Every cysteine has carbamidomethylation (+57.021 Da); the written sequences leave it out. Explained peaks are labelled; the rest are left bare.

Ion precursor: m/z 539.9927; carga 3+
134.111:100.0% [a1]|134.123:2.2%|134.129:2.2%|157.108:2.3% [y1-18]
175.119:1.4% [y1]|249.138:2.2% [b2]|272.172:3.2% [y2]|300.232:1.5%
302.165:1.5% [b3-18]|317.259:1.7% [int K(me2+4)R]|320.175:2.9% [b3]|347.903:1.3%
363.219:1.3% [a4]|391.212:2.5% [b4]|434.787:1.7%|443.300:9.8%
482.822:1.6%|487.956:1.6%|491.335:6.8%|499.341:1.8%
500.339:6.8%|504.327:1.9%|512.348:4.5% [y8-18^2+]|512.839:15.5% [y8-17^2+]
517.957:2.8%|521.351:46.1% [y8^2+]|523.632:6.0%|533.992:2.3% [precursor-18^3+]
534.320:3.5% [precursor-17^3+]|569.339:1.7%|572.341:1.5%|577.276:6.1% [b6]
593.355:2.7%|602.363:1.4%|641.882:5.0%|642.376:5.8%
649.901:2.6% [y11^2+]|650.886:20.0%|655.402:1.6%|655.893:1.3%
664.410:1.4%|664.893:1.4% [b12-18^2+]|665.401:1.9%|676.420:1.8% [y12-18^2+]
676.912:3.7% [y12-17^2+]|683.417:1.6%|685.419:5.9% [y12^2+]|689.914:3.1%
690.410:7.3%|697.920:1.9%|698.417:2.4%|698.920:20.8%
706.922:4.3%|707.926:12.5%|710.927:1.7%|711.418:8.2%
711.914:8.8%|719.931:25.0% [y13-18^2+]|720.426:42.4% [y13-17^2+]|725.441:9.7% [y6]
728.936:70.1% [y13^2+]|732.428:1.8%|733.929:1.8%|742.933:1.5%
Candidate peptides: {"(me2+4)-ESAAADK(me2+4)RPTVRPR": 0.90}
Formula: C68H112[2H]8N24O21 | Mass error: +0.0 ppm | Backbone bonds with an ion: 8 of 13 | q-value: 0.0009 | Protein: NADH dehydrogenase [ubiquinone] iron-sulfur protein 3, mitochondrial (Ndufs3, Q9DCT2) | Position in protein: 36-49 | Order not shown by the fragments: A5-D6, K7-R8, P9-R12

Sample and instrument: The material is from Mus musculus. The sample: strain: C57BL/6; material: primary cortical neurons (embryonic, 7 days in vitro); medium: neurobasal medium with B27; extract: N-terminal peptide enrichment (TAILS); fraction: fraction 2. enzyme=trypsin. Instrument and fragmentation method: LTQ Orbitrap, HCD.